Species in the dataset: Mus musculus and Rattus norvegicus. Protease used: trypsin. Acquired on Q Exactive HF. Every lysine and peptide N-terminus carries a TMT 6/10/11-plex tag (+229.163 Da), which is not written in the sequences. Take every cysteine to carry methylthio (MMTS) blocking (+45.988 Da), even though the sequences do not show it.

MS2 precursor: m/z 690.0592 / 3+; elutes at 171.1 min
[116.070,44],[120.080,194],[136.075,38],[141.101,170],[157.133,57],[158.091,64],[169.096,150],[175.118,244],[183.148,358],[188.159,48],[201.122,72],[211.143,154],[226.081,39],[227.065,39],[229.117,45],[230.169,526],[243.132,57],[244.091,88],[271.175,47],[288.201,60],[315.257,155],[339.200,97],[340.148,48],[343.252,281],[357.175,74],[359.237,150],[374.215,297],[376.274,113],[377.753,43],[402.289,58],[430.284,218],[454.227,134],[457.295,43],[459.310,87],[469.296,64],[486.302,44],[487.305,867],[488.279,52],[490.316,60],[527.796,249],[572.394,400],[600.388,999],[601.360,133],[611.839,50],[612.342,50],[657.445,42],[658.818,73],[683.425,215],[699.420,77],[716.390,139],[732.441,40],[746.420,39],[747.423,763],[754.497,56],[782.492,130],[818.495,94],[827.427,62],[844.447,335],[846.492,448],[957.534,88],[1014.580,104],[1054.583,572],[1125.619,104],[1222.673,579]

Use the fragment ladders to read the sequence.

A neutral mass of 2067.156 Da follows from the precursor at m/z 690.0592 with charge 3+.

y ions: C-terminus first, starting mass water plus a proton (19.018):
y1 175.118: +156.100 = R
y2 288.201: +113.083 = L/I
y3 359.237: +71.036 = A
y4 488.279: +129.042 = E
y5 601.360: +113.081 = L/I
y6 716.390: +115.030 = D
y7 844.447: +128.057 = Q
y8 957.534: +113.087 = L/I
y9 1054.583: +97.049 = P
y10 1125.619: +71.036 = A
y11 1222.673: +97.054 = P
From the final y ion to the full peptide (MH+): 845.49 = a stretch that the mass alone does not identify

b ions, from the N-terminus, starting at a proton (1.007):
b1 343.252: +342.245 = L/I with the terminal +229.16
b2 430.284: +87.032 = S
b3 487.305: +57.021 = G
b4 600.388: +113.083 = L/I
b5 747.423: +147.035 = M(+15.99)
b6 846.492: +99.069 = V
b8 1014.580: +168.088 = possibly A + P (order not shown)

Calculated mass 2067.160 Da; matched peptide LSGIM[+15.9949]VPAPIQDLEALR. The ladders do not distinguish L from I.

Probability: 99%
Ion assignments: 600.388 is b4, 487.305 is b3, 747.423 is b5, 1222.673 is y11, 1054.583 is y9, 230.169 is whole tag, 846.492 is b6, 572.394 is a4, 183.148 is int(PI-CO), 844.447 is y7, 343.252 is b1, 527.796 is y9²⁺, 175.118 is y1, 430.284 is b2, 683.425 is b5-CH4SO, 141.101 is int(PA-CO), 315.257 is a1, 211.143 is int(PI), 169.096 is int(PA), 359.237 is y3, 716.390 is y6, 454.227 is int(PIQD), 601.360 is y5, 782.492 is b6-CH4SO, 1014.580 is b8, 1125.619 is y10, 339.200 is int(PIQ), 818.495 is a6, 244.091 is int(QD), 957.534 is y8, 459.310 is a3, 357.175 is int(IQD), 201.122 is int(DL-CO), 158.091 is y1-NH3, 469.296 is b3-H2O, 827.427 is y7-NH3, 288.201 is y2, 402.289 is a2, 243.132 is int(LE), 488.279 is y4, 611.839 is y11²⁺, 612.342 is y11²⁺ M+1, 271.175 is y2-NH3, 229.117 is int(DL)